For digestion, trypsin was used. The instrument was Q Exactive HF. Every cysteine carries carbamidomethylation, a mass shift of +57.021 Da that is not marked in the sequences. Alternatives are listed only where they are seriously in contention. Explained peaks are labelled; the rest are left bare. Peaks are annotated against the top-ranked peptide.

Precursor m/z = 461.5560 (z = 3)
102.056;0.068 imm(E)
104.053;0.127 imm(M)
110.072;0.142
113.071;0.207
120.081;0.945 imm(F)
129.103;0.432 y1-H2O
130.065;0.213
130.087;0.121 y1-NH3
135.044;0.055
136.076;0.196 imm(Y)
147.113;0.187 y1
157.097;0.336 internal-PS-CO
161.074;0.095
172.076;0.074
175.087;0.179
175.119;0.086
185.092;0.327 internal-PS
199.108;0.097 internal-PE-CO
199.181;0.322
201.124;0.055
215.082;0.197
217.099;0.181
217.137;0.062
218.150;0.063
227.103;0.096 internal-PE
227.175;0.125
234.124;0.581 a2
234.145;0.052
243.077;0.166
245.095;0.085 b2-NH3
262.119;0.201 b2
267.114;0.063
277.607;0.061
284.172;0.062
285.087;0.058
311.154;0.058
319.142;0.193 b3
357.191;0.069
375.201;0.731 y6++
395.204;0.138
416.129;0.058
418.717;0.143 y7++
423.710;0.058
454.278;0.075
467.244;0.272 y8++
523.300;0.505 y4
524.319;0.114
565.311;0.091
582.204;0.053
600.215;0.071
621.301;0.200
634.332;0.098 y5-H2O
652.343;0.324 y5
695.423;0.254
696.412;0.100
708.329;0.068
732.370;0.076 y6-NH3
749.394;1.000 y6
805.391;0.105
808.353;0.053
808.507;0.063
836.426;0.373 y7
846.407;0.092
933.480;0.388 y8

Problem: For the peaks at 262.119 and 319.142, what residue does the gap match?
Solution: The gap comes to 57.023. The residue that fits is glycine (G), residue mass 57.021.

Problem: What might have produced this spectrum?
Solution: NFGMPSPEGYRK (confidence 0.99)

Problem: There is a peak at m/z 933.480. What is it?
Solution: m/z 933.480 corresponds to y8, i.e. the last 8 residues (PSPEGYRK), charge 1+.

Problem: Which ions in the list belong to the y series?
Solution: y1, y4, y5, y6, y7 and y8.